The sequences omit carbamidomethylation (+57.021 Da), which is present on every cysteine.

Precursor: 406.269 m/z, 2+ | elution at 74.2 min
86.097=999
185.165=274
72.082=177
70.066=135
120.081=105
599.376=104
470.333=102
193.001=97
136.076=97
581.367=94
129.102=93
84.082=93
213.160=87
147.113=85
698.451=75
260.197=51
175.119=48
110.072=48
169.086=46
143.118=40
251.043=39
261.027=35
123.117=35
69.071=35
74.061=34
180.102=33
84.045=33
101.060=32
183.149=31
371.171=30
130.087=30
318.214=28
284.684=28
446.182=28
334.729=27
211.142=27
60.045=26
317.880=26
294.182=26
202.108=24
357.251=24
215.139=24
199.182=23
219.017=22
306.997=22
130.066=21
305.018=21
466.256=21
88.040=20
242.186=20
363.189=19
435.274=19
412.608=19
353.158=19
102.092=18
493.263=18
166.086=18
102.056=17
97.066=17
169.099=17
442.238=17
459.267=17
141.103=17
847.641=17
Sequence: IVEPILK
Match confidence: 50%
Other candidates: LVEPLLK (50%)
Observed mass: 810.523 Da
What each peak is (first sequence):
mz,ion
70.066,P immonium
72.082,V immonium
84.045,E-18 immonium
84.082,K-17 immonium
86.097,L/I immonium
102.056,E immonium
129.102,y1-18
130.087,y1-17
147.113,y1
185.165,a2
213.160,b2
242.186,y2-18
260.197,y2
470.333,y4
581.367,y5-18
599.376,y5
698.451,y6

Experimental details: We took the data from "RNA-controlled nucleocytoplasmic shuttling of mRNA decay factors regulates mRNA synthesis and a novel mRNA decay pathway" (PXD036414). The sample originates from Saccharomyces cerevisiae. Sample conditions: treatment: anti-FLAG pull-down (bait Xrn1-FLAG); extract: SDS-PAGE in-gel tryptic digest. enzyme=trypsin. Data were collected with HCD fragmentation on Q Exactive.